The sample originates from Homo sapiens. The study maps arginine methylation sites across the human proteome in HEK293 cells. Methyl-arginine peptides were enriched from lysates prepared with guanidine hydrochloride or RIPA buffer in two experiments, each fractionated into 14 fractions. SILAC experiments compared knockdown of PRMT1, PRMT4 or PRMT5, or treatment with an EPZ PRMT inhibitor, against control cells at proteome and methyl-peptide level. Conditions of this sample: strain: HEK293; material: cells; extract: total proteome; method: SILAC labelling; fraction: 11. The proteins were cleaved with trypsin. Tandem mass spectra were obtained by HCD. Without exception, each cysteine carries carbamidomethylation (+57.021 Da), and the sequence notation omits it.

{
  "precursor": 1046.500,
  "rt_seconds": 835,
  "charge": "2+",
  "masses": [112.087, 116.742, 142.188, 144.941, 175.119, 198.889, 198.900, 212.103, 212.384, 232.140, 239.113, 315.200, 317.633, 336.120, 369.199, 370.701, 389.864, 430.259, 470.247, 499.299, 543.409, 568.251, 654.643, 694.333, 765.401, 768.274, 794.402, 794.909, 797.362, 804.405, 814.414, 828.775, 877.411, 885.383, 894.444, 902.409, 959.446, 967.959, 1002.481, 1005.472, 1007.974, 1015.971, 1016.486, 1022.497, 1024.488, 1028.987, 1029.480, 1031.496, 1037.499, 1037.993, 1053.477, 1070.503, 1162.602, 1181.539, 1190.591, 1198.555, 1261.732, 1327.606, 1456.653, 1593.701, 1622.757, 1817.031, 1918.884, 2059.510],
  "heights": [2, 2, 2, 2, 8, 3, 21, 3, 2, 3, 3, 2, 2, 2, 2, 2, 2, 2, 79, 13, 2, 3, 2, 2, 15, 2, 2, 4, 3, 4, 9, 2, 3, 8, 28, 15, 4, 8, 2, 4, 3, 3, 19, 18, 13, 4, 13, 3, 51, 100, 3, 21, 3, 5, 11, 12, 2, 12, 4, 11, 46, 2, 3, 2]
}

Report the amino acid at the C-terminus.
R, that is, arginine.

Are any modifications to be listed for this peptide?
No, there is none to report.

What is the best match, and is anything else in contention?
ASALRHEEQPAPGYDTHGR
Conf.: 0.99

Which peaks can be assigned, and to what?
175.119: y1, 232.140: y2, 369.199: y3, 470.247: y4, 902.409: y8, 1070.503: y10, 1198.555: y11, 1327.606: y12, 1456.653: y13, 1593.701: y14, 797.362: y14^2+, 499.299: b5, 765.401: b7, 894.444: b8, 1022.497: b9, 1190.591: b11, 1622.757: b15, 959.446: b18^2+, 568.251: y5-NH3, 885.383: y8-NH3, 1053.477: y10-NH3, 1181.539: y11-NH3, 212.103: b3-H2O, 877.411: b8-NH3, 1005.472: b9-NH3, 1162.602: a11, 1037.499: parent-H2O^2+, 1037.993: parent-NH3^2+, 239.113: internal TH, 336.120: internal GYD, 112.087: R-NH3 immonium

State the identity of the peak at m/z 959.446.
The peak at m/z 959.446 is b18^2+: the first 18 residues (ASALRHEEQPAPGYDTHG), charge 2+.

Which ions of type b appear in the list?
b5, b7, b8, b9, b11, b15 and b18.

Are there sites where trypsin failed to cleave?
1 missed: after R5.

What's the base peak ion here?
m/z 1037.993, ion parent-NH3^2+, the whole peptide after loss of ammonia.